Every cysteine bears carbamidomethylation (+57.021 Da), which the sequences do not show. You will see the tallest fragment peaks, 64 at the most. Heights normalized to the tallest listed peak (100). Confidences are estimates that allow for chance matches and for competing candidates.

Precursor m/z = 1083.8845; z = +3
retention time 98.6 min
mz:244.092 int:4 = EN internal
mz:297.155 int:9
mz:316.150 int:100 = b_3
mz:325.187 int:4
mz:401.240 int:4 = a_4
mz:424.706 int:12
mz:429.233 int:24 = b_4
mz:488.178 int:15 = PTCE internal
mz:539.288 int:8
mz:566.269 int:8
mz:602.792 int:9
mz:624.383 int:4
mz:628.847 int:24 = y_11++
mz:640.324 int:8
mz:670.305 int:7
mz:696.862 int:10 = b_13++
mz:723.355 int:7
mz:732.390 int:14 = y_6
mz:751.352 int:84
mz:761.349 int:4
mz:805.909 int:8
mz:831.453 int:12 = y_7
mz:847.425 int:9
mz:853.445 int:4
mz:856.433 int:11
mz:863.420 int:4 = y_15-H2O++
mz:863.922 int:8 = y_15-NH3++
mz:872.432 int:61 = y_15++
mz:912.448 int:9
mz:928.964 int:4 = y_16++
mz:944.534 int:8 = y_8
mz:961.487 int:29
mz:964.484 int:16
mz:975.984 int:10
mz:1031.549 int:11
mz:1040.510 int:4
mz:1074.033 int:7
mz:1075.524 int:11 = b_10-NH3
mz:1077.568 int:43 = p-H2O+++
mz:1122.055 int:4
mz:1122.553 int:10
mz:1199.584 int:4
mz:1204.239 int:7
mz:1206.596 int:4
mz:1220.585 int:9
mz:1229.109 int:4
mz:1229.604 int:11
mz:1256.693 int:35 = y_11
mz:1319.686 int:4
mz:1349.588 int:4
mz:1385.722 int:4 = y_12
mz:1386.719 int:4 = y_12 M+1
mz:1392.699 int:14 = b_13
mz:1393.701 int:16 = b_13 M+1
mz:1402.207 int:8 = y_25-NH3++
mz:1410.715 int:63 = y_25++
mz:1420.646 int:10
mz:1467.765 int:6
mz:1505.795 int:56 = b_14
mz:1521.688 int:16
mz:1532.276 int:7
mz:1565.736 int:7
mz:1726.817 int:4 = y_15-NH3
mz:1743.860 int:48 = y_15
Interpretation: SVEIPTTNLHSNVIPTCEPQSLVENLTQK as its M+1 isotope
Confidence in the match: 90%
Could also be: -
Modifications: only the fixed ones
Molecular formula: C139H230N38O49S
Precursor neutral mass: 3248.632 Da (M+1 peak)
Residues whose order the peaks leave open: S1-E3, P5-V13, P15-C17, P19-S21, E24-K29

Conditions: Taxon: Homo sapiens. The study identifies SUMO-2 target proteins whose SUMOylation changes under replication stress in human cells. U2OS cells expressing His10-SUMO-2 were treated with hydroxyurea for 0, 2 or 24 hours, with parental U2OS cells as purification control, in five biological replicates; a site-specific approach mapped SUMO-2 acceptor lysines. Experimental condition: strain: U2OS; treatment: hydroxyurea; time: 2 h; extract: His10-SUMO-2 conjugate purification (denaturing). Protein cleavage by trypsin. Fragmentation by HCD.